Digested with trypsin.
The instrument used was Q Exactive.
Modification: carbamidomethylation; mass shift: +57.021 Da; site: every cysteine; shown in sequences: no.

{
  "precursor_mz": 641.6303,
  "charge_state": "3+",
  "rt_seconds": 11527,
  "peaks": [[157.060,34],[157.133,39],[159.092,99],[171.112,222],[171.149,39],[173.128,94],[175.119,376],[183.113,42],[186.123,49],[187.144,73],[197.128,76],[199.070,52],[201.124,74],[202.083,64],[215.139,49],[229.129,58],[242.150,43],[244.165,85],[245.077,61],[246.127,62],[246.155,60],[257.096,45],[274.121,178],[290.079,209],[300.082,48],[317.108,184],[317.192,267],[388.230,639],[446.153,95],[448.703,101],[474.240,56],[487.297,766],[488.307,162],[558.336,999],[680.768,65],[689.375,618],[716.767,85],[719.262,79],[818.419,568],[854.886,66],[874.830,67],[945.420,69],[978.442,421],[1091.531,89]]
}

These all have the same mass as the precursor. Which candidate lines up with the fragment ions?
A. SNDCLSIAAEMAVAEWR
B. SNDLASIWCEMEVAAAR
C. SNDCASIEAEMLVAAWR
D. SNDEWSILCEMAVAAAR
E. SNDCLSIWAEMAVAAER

Pick D, SNDEWSILCEMAVAAAR. Totals of matched b and y ions: 3 for A, 7 for B, 3 for C, 15 for D and 4 for E.

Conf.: confident
Assigned peaks:
175.12: y1
246.16: y2
317.19: y3
388.23: y4
487.30: y5
558.34: y6
689.38: y7
818.42: y8
978.44: y9
1091.53: y10
202.08: b2
317.11: b3
446.15: b4
719.26: b6
945.42: b8
229.13: y2-NH3
300.08: b3-NH3
171.11: int. AV
173.13: int. SI-CO
183.11: int. SI-H2O
201.12: int. SI
242.15: int. AVA
245.08: int. DE
274.12: int. WS
290.08: int. CE
474.24: int. SILC
159.09: immonium W